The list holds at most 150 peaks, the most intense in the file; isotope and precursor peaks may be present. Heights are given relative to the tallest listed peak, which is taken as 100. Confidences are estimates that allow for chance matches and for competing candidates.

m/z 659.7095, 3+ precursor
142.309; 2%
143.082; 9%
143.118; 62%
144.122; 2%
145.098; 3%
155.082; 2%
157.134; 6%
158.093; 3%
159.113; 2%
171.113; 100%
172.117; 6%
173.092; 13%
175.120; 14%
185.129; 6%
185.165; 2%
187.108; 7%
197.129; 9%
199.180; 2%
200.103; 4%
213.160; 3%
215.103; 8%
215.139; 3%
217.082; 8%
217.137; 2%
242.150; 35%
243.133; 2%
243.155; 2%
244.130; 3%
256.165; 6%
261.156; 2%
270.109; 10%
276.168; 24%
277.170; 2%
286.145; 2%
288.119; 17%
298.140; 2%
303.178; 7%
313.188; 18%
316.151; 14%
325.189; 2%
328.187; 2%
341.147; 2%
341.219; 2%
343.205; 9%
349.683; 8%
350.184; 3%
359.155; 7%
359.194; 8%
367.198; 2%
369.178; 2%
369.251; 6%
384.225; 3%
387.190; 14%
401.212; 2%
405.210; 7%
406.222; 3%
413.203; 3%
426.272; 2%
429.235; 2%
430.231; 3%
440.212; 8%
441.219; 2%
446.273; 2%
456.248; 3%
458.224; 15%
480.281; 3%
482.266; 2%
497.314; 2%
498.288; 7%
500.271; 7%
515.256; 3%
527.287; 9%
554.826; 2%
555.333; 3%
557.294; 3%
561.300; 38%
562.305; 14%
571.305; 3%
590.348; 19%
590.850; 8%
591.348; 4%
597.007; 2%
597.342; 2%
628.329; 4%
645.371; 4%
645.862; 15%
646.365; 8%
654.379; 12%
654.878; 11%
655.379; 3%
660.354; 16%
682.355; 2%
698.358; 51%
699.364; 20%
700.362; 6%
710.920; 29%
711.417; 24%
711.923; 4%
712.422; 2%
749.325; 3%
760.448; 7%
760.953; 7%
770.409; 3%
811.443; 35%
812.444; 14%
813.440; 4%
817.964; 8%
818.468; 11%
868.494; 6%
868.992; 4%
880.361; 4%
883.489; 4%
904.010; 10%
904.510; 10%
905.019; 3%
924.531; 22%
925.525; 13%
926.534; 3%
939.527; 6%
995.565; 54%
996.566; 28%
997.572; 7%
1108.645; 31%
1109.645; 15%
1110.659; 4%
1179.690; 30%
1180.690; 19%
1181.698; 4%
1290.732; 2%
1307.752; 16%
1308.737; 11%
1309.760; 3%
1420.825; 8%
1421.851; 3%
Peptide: VAATDVLQAIALLHGVETR
Assignment confidence: confident, 99%
PTMs: none
Calculated monoisotopic mass: 1976.1055 Da
Error: +0.6 ppm
Matched intensity: 88%
Backbone bonds with an ion: 17 of 18
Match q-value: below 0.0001
From protein: GmrSD restriction endonucleases N-terminal domain-containing protein (Pden_1528, A1B284)
Residues: 302-320
Residues whose order the peaks leave open: G15-V16
Annotated peaks: 175.120 y1, 276.168 y2, 405.210 y3, 561.300 y5, 698.358 y6, 349.683 y6++, 811.443 y7, 406.222 y7++, 924.531 y8, 995.565 y9, 498.288 y9++, 1108.645 y10, 554.826 y10++, 1179.690 y11, 590.348 y11++, 1307.752 y12, 654.379 y12++, 1420.825 y13, 710.920 y13++, 760.448 y14++, 817.964 y15++, 868.494 y16++, 904.010 y17++, 939.527 y18++, 171.113 b2, 242.150 b3, 343.205 b4, 458.224 b5, 557.294 b6, 158.093 y1-NH3, 244.130 y4-NH3++, 1290.732 y12-NH3, 645.371 y12-H2O++, 645.862 y12-NH3++, 325.189 b4-H2O, 440.212 b5-H2O, 143.118 a2, 430.231 a5, 143.082 int(AA), 145.098 int(AT-CO), 155.082 int(AT-H2O), 157.134 int(AI-CO), 173.092 int(AT), 185.129 int(AI), 185.165 int(VL-CO), 187.108 int(DV-CO), 200.103 int(QA), 213.160 int(VL), 215.103 int(DV), 217.082 int(TD), 256.165 int(AIA), 270.109 int(ATD-H2O), 288.119 int(ATD), 298.140 int(TDV-H2O), 313.188 int(LQA), 316.151 int(TDV), 328.187 int(DVL), 341.219 int(VLQ), 359.155 int(AATD), 369.251 int(AIAL), 384.225 int(QAIA), 387.190 int(ATDV), 426.272 int(LQAI), 429.235 int(TDVL), 456.248 int(DVLQ), 144.122 a2 isotope, 172.117 b2 isotope, 243.155 b3 isotope, 277.170 y2 isotope, 350.184 y6++ isotope, 441.219 b5-H2O isotope, 562.305 y5 isotope, 590.850 y11++ isotope, 591.348 y11++ 2nd isotope, 646.365 y12-NH3++ isotope, 654.878 y12++ isotope, 655.379 y12++ 2nd isotope, 699.364 y6 isotope, 700.362 y6 2nd isotope, 711.417 y13++ isotope, 711.923 y13++ 2nd isotope, 712.422 y13++ 3rd isotope, 760.953 y14++ isotope, 812.444 y7 isotope, 813.440 y7 2nd isotope, 818.468 y15++ isotope, 868.992 y16++ isotope, 904.510 y17++ isotope, 905.019 y17++ 2nd isotope, 996.566 y9 isotope, 997.572 y9 2nd isotope, 1109.645 y10 isotope, 1110.659 y10 2nd isotope, 1180.690 y11 isotope, 1181.698 y11 2nd isotope

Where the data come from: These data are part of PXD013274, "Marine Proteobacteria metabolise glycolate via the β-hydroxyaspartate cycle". The sample was prepared from Paracoccus denitrificans PD1222. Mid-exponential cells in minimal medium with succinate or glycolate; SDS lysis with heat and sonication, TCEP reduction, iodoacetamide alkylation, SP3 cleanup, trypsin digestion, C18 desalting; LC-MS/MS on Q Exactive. Conditions of this sample: strain: PD1222; material: cells; time: mid-exponential phase; extract: SDS lysate, tryptic peptides (SP3). The protease here was trypsin. Measurements were performed with Q Exactive as the instrument.